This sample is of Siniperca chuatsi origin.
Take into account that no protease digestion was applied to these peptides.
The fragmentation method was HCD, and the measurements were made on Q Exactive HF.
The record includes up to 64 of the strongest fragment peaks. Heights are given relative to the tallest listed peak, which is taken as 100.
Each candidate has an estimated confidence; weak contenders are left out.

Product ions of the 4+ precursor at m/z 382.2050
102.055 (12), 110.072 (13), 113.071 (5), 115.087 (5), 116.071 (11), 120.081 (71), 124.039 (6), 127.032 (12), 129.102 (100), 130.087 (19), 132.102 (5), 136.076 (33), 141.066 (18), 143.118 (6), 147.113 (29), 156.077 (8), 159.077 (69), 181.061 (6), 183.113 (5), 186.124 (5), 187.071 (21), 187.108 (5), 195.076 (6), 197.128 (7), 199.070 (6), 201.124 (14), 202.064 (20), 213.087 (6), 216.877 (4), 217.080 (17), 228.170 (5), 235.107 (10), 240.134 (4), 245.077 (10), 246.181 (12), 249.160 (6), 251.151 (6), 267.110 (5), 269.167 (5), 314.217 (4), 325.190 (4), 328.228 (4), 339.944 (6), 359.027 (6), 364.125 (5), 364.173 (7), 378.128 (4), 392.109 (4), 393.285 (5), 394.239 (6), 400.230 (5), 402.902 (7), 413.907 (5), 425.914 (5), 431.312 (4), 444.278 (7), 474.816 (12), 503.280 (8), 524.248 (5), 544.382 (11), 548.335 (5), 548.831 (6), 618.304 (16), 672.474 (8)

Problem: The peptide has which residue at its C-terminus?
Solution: Lysine, K.

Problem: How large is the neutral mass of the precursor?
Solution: 1524.791 Da. Working: subtract the proton mass 1.00728 from the m/z, then multiply by 4.

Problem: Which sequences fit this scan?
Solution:
1) DADEM[+15.9949]YLKGKLVK	0.99

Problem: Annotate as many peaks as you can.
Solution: imm(E) (102.055), y1-H2O+ (129.102), y1-NH3+ (130.087), imm(Y) (136.076), y1+ (147.113), a2+ (159.077), b2+ (187.071), y2-H2O+ (228.170), y2+ (246.181), int. KGK (314.217), y6-NH3++ (328.228), int. DEM[+15.9949] (392.109), y7++ (393.285), y8++ (474.816), y5+ (544.382), y9++ (548.335), y6+ (672.474)

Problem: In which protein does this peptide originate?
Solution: Fast skeletal muscle myosin heavy chain isoform 2 (G0YU49), residues 42 to 54; the same sequence is also encoded elsewhere (other genes: 4).